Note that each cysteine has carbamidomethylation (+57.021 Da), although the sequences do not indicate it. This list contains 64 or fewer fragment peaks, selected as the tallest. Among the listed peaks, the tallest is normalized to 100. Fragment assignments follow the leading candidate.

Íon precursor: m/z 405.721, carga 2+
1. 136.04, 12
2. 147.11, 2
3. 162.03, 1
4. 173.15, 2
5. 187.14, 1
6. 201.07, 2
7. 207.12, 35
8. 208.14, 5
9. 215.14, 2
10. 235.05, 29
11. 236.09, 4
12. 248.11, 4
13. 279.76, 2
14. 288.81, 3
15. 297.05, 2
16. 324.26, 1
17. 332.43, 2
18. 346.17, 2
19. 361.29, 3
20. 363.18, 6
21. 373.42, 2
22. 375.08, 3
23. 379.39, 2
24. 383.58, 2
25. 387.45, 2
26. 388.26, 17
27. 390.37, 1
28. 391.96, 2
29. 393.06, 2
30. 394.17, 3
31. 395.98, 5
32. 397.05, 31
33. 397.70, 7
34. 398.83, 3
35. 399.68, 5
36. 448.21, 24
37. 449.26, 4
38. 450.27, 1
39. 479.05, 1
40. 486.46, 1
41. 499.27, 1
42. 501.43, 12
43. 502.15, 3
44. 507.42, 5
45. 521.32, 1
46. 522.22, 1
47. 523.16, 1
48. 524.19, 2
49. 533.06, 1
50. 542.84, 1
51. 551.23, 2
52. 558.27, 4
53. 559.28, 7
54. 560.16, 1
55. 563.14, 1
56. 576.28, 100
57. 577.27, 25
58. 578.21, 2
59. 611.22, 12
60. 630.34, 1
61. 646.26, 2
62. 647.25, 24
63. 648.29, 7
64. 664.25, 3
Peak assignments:
147.11	y1 +K
248.11	y2 +T
361.29	y3 +L
448.21	y4 +S
576.28	y5 +Q
288.81	y5^2
235.05	b2 +YA
363.18	b3 +Q
664.25	b6 +SLT
558.27	y5-H2O
559.28	y5-NH3
646.26	b6-H2O
207.12	a2
647.25	y6 or b6-NH3
397.05	parent-H2O^2
449.26	y4 13C
560.16	y5-NH3 13C
577.27	y5 13C
Peptide matches: {"YAQSLTK": "99%"}
Theoretical neutral mass: 809.4283 Da
Share of listed intensity explained: 67%
Bond coverage: 5 of 6
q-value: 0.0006
Residues the ladder does not order: Y1-A2

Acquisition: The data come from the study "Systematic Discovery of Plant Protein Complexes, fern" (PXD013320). The sample derives from Ceratopteris richardii. Sample conditions: run type: fraction series; material: frond extract; extract: native extract, size exclusion chromatography. Enzyme: trypsin. Mass spectrometer used: Orbitrap Fusion. Fragment m/z values are accurate only to about 0.5.